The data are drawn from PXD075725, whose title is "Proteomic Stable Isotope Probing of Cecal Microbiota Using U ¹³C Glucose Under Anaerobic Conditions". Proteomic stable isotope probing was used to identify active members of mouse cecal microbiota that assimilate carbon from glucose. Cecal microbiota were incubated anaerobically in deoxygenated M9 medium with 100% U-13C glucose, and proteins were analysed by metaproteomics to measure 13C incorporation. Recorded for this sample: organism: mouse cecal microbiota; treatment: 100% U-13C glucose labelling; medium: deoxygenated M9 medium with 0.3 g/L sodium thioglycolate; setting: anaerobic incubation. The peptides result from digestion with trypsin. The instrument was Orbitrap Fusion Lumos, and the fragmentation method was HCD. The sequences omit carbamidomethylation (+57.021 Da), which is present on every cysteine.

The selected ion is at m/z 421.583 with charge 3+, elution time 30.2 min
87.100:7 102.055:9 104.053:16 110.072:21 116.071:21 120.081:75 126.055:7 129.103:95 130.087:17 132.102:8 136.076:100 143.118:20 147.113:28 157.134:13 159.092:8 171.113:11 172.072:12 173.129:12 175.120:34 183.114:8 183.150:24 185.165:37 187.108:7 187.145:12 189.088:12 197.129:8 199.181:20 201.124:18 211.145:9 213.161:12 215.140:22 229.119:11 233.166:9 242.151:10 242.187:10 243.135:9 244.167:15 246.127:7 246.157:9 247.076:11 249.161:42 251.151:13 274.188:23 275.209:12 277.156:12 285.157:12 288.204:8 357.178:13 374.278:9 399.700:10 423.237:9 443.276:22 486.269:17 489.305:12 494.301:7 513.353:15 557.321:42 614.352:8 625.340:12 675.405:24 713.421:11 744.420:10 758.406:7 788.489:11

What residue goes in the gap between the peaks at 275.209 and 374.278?
Gap 99.069: valine (V), residue mass 99.068.

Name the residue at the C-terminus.
Residue: lysine (K).

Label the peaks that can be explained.
147.113 is y1, 275.209 is y2, 374.278 is y3, 489.305 is y4, 675.405 is y6, 788.489 is y7, 443.276 is y8++, 277.156 is b2, 129.103 is y1-H2O, 130.087 is y1-NH3, 249.161 is a2, 136.076 is immonium Y

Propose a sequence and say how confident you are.
YLTPLSVDVKK
Est. probability: 99%

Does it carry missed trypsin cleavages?
1; cleavage was missed after K10.